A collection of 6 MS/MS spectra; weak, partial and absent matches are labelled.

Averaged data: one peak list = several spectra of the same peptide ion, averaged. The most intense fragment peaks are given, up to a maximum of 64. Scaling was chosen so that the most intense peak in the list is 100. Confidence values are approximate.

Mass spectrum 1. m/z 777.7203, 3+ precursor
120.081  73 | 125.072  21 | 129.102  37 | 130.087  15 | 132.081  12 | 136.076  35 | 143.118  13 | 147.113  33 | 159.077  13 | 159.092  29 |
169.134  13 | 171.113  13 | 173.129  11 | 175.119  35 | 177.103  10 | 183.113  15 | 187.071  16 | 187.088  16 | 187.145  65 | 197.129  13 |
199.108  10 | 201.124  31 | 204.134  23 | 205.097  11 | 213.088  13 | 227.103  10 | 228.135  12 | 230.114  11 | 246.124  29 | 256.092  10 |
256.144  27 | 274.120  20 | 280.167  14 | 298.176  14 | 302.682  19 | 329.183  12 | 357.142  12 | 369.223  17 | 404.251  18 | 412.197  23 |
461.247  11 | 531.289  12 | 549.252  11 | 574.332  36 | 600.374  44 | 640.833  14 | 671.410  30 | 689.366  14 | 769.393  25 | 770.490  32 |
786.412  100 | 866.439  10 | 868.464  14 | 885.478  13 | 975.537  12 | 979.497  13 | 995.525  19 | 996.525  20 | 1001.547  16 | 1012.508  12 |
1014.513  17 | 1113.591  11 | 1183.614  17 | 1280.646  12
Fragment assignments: {"175.119": "y1", "461.247": "y4", "574.332": "y5", "786.412": "y7", "885.478": "y8", "1014.513": "y9", "1113.591": "y10", "187.071": "b2", "256.092": "b3-H2O", "357.142": "b4-H2O", "159.077": "a2", "329.183": "TLN internal", "120.081": "imm. F"}
Best hit: DASTLNPEGFSVVEVPDITANR - 0.90

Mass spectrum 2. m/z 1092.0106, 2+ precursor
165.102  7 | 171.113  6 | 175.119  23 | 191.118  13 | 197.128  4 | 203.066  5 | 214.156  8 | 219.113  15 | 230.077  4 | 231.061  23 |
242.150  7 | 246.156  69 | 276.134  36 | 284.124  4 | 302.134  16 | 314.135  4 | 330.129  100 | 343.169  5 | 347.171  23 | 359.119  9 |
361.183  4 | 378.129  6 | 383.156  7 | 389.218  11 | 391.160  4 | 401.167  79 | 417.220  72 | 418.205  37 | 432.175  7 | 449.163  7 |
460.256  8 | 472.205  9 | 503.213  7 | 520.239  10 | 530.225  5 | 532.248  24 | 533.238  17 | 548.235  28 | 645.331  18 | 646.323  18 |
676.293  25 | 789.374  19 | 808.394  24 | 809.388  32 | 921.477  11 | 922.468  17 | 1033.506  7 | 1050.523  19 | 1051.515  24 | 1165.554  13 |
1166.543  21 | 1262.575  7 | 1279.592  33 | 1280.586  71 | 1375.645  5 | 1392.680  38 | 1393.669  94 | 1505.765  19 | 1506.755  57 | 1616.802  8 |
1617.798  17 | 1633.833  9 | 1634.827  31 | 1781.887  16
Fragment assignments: {"175.119": "y1", "246.156": "y2", "361.183": "y3", "418.205": "y4", "533.238": "y5", "646.323": "y6", "809.388": "y7", "922.468": "y8", "1051.515": "y9", "1166.543": "y10", "1280.586": "y11", "1393.669": "y12", "1506.755": "y13", "231.061": "b2", "330.129": "b3", "401.167": "b4", "548.235": "b5", "343.169": "y3-H2O", "1033.506": "y9-H2O", "1262.575": "y11-H2O", "1375.645": "y12-H2O", "1617.798": "y14-H2O", "383.156": "b4-H2O", "530.225": "b5-H2O", "203.066": "a2", "302.134": "a3", "520.239": "a5", "171.113": "VA internal", "191.118": "AF-CO internal", "219.113": "AF internal", "230.077": "ND internal", "359.119": "NDE internal", "472.205": "INDE internal"}
Best hit: DDVAFQ(deam)IINDELYLDGN(deam)AR - 0.90; else DDVAFQ(deam)IIN(deam)DELYLDGNAR - 0.05
Same sequence; the site is what is uncertain.

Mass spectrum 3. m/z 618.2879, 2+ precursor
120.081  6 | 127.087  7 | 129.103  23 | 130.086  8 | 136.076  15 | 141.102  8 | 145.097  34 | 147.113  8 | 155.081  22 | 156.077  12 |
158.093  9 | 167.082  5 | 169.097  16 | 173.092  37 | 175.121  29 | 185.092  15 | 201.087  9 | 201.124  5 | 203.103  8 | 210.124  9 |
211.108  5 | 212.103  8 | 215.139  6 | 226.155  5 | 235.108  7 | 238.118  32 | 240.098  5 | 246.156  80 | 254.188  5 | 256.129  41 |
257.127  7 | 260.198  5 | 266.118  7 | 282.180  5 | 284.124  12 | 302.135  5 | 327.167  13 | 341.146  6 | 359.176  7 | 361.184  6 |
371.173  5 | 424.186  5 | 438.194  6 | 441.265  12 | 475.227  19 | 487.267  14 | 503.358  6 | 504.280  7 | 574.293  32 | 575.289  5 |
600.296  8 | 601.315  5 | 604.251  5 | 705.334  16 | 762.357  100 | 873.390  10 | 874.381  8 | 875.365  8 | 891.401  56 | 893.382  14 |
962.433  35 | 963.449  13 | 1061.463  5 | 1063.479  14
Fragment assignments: {"175.121": "y1", "246.156": "y2", "361.184": "y3", "475.227": "y4", "574.293": "y5", "705.334": "y6", "762.357": "y7", "891.401": "y8", "962.433": "y9", "1063.479": "y10", "173.092": "b2", "1061.463": "b11", "158.093": "y1-NH3", "873.390": "y8-H2O", "874.381": "y8-NH3", "155.081": "b2-H2O", "256.129": "b3-H2O", "327.167": "b4-H2O", "145.097": "a2", "185.092": "TT-H2O internal", "201.087": "AE internal", "203.103": "TT internal", "284.124": "TAE-H2O internal", "302.135": "TAE internal", "575.289": "y5 isotope", "963.449": "y9 isotope"}
Best hit: ATTAEGMVNDAR - 0.99

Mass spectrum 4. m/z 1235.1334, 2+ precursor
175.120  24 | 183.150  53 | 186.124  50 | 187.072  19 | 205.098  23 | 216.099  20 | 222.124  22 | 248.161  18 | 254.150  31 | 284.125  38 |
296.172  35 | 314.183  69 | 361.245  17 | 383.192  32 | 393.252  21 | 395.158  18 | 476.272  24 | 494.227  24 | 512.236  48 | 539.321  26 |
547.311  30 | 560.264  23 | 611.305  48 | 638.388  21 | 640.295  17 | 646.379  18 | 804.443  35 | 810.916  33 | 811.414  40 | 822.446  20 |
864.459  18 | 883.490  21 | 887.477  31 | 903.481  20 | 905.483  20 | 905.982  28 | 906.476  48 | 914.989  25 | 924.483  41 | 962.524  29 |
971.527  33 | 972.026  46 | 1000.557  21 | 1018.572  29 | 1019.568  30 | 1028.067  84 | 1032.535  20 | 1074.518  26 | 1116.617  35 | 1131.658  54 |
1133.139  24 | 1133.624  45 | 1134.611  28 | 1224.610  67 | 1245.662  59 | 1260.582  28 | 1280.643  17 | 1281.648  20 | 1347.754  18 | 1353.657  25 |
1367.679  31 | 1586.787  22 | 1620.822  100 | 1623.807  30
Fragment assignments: {"175.120": "y1", "1019.568": "y8", "1116.617": "y9", "1245.662": "y10", "1586.787": "y13", "560.264": "b4", "883.490": "b7", "1224.610": "b10", "1353.657": "b11", "640.295": "b5-NH3", "962.524": "b8-H2O"}
Best hit: C(pyrocam)LFRPILPEDEPQLQQFISR - 0.90

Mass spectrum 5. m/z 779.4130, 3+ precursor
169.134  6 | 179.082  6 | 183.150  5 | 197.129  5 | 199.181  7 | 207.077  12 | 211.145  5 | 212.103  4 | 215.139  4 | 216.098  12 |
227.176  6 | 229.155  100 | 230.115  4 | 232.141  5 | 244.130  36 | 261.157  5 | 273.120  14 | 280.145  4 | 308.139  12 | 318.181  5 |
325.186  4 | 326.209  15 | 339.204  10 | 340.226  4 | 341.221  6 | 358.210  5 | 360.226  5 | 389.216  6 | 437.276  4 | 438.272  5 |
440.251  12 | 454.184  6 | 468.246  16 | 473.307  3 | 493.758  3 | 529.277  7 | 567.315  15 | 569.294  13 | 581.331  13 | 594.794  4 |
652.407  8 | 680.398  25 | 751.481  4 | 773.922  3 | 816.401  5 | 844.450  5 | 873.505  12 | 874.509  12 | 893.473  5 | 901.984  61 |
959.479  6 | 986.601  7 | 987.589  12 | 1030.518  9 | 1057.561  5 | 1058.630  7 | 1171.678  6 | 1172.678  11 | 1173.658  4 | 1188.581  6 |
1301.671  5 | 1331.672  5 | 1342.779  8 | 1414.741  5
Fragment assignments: {"440.251": "y8++", "773.922": "y17++", "360.226": "y6-H2O++"}
Best hit: DAYDVLIVGSGPAGAAAAIYSARK - 0.60; else none of these - 0.40

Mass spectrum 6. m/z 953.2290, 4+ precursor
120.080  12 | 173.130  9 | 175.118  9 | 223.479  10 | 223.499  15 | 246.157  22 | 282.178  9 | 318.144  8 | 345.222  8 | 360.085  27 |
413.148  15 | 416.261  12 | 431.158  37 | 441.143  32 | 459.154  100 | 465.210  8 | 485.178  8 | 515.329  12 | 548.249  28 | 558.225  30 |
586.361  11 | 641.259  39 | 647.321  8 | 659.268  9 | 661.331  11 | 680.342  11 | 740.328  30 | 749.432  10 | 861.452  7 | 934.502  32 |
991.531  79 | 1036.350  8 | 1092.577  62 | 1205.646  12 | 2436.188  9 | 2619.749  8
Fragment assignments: {"175.118": "y1", "246.157": "y2", "345.222": "y3", "416.261": "y4", "515.329": "y5", "586.361": "y6", "749.432": "y7", "934.502": "y9", "991.531": "y10", "1092.577": "y11", "360.085": "b3", "459.154": "b4", "558.225": "b5", "659.268": "b6", "441.143": "b4-H2O", "641.259": "b6-H2O", "740.328": "b7-H2O", "431.158": "a4", "318.144": "PGY internal", "465.210": "PGYF internal", "120.080": "imm. F"}
Best hit: C(pyrocam)DTVVTVPGYFTLPENSEGVILTEITGGQYAVAVAR - 0.90

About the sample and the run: The sample was obtained from Escherichia coli. Fragmentation mode: HCD.